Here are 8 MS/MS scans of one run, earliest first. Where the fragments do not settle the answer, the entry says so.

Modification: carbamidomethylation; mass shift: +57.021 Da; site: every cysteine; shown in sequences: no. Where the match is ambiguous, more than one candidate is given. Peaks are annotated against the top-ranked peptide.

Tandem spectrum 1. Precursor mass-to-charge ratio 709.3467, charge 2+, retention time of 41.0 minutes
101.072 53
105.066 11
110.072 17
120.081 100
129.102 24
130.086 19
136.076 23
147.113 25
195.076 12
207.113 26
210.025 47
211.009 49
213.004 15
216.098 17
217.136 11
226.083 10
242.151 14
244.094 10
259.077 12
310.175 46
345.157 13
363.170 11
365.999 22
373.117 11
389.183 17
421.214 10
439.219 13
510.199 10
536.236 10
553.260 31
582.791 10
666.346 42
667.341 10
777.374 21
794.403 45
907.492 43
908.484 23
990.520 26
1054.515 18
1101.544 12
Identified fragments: 101.072: imm. Q, 120.081: imm. F, 129.102: y1-H2O, 130.086: y1-NH3, 136.076: imm. Y, 147.113: y1, 207.113: a2, 216.098: int(SQ), 226.083: int(NE-H2O), 242.151: int(IQ), 244.094: int(NE), 310.175: y2, 345.157: b3-H2O, 363.170: b3, 389.183: int(QM(+15.99)I), 421.214: y3-H2O, 439.219: y3, 510.199: b4, 536.236: y4-NH3, 553.260: y4, 582.791: y9-H2O 2+, 666.346: y5, 777.374: y6-NH3, 794.403: y6, 907.492: y7, 990.520: y8-CH4SO, 1054.515: y8
Matches:
#1 FSQM(+15.99)IQINEYK at M+1 [very high, 99%]
Molecular formula: C63H97N15O20S; Monoisotopic mass: 1415.6755 Da; Intensity explained: 73%

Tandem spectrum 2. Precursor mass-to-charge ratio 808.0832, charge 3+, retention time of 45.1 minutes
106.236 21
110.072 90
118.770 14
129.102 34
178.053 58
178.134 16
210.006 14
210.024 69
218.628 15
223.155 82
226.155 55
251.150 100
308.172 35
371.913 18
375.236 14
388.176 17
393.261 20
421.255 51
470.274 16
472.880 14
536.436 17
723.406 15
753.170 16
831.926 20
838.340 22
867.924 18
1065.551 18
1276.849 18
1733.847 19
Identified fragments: 110.072: imm. H, 129.102: y1-H2O, 223.155: a2, 226.155: int(PK), 251.150: b2, 308.172: b3, 388.176: y3-NH3, 393.261: a4, 421.255: b4, 470.274: int(PKPF), 838.340: y6, 1065.551: b19-NH3 2+
Matches:
#1 HLGIPKPFGPVIN(+0.98)GRCCLEEK [low, 60%]

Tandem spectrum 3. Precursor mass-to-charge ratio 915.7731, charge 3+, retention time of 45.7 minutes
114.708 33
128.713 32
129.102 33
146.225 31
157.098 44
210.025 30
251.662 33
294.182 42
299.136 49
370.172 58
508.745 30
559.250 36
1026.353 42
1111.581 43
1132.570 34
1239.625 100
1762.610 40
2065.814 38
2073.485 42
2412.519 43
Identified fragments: 129.102: y1-H2O, 157.098: a2, 294.182: y2, 299.136: b3, 370.172: b4, 1111.581: y9
Matches:
#1 SPNAASTSSN(+0.98)VTMTRGAANFDIKEFK [low, 50%]
#2 SPNAASTSSNVTMTRGAAN(+0.98)FDIKEFK [very low, 5%]

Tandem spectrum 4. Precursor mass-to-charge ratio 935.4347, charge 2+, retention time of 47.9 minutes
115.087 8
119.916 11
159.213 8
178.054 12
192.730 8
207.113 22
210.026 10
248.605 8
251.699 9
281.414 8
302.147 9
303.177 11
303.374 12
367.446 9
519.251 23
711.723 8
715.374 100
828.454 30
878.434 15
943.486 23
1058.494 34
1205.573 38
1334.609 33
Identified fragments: 207.113: a2, 303.177: y2, 519.251: y4, 715.374: y6, 828.454: y7, 943.486: y8, 1058.494: y9, 1205.573: y10, 1334.609: y11
Matches:
#1 SFSGREFDDLPVSEQR at M+1 [high, 90%]
Molecular formula: C80H121N23O29; Monoisotopic mass: 1867.8701 Da; Intensity explained: 70%

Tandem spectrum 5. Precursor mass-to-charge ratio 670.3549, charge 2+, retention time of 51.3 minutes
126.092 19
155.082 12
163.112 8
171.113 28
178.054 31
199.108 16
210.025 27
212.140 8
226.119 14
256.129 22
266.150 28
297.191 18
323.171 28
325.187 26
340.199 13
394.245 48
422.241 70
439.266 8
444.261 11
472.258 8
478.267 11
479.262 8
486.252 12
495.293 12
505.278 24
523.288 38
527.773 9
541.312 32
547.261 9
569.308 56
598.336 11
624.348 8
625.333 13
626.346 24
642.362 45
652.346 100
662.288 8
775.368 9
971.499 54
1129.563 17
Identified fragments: 486.252: y8 2+, 527.773: y9-H2O 2+, 547.261: y4, 662.288: y5, 775.368: y6, 971.499: y8, 1129.563: y10
Matches:
#1 IPGTPVIDWADR [high, 85%]
Molecular formula: C61H94N16O18; Monoisotopic mass: 1338.6932 Da; Intensity explained: 13%

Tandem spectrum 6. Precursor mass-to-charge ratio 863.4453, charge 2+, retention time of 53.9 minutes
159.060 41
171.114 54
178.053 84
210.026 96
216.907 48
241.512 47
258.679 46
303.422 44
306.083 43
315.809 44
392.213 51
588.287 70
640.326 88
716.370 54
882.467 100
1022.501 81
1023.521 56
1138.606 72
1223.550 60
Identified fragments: 171.114: b2, 392.213: y4, 588.287: b6, 640.326: y6, 882.467: y8
Matches:
#1 LGSCGLVRELTFGTSK at M+1 [low, 40%]

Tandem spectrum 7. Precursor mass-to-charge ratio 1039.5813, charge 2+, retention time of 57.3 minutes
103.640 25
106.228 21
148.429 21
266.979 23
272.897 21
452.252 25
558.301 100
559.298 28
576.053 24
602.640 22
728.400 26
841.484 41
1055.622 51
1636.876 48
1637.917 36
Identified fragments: 558.301: y5, 728.400: y7, 841.484: y8, 1055.622: y10, 1636.876: y15
Matches:
#1 GLGLTPQDQLTIIAVPQASR [high, 90%]
Molecular formula: C91H156N26O29; Monoisotopic mass: 2077.1532 Da; Intensity explained: 52%

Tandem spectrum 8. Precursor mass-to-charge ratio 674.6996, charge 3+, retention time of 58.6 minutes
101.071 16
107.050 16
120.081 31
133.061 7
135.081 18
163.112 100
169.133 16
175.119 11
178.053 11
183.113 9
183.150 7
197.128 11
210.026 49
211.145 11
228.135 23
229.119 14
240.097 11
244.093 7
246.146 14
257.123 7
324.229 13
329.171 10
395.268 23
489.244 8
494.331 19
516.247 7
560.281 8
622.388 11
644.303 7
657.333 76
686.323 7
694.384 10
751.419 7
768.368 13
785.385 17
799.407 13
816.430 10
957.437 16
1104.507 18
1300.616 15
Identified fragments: 101.071: a2, 120.081: imm. F, 175.119: y1, 228.135: b3, 257.123: int(ANA), 324.229: int(PLL), 329.171: y6 2+, 395.268: int(PLLA), 489.244: y4, 494.331: int(PLLAV), 516.247: int(PVFGD), 560.281: y5, 622.388: b7, 644.303: int(PVFGDQ), 657.333: y6, 768.368: y7-NH3, 785.385: y7, 957.437: y9, 1104.507: y10, 1300.616: y12
Matches:
#1 AGVPLLAVPVFGDQPANAER at M+1 [very high, 99%]
Molecular formula: C91H145N25O27; Monoisotopic mass: 2020.0742 Da; Intensity explained: 50%

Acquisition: The digesting enzyme was trypsin. Recorded with HCD fragmentation (instrument: Q Exactive).